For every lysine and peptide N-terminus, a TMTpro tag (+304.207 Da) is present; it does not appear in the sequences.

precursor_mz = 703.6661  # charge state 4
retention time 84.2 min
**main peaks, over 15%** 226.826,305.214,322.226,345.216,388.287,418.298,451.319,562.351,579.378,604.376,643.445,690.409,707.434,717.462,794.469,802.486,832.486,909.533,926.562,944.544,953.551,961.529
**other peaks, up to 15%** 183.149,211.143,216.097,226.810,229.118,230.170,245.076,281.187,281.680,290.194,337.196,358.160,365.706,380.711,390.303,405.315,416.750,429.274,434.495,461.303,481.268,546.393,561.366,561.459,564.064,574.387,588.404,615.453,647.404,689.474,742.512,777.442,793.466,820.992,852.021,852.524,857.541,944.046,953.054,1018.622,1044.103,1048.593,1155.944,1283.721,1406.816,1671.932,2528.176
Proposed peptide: LWLDEPLKVDSLSQQK
Confidence in the match: 99%
Modified residues: only the fixed ones; Elemental formula: C110[13C]21H214N24[15N]6O36; Theoretical neutral mass: 2810.6364 Da; Precursor error: -0.4 ppm; Explained intensity: 73%; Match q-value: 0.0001; Measured neutral mass: 2810.635 Da
Explained peaks: y1 = 451.32 | y2 = 579.38 | y2++ = 290.19 | y3 = 707.43 | y4 = 794.47 | y9++ = 820.99 | b1 = 418.30 | b2 = 604.38 | b3 = 717.46 | b4 = 832.49 | b5 = 961.53 | b8++ = 802.49 | b9++ = 852.02 | b10++ = 909.53 | b11++ = 953.05 | y2-H2O = 561.37 | y2-NH3 = 562.35 | y2-NH3++ = 281.68 | y3-NH3 = 690.41 | y4-NH3 = 777.44 | b11-H2O++ = 944.05 | b11-NH3++ = 944.54 | b13-H2O++ = 1044.10 | a1 = 390.30 | int. PL-CO = 183.15 | int. PL = 211.14 | int. SQ = 216.10 | int. LD = 229.12 | int. DE = 245.08 | int. LDE = 358.16 | int. LK = 546.39 | int. PLK = 643.45 | int. KVD = 647.40 | int. PLKV = 742.51 | int. PLKVD = 857.54 | whole tag = 305.21 | b9++ iso1 = 852.52 | b11++ iso1 = 953.55

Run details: Proteolysis was carried out with trypsin. The instrument was Orbitrap Fusion Lumos.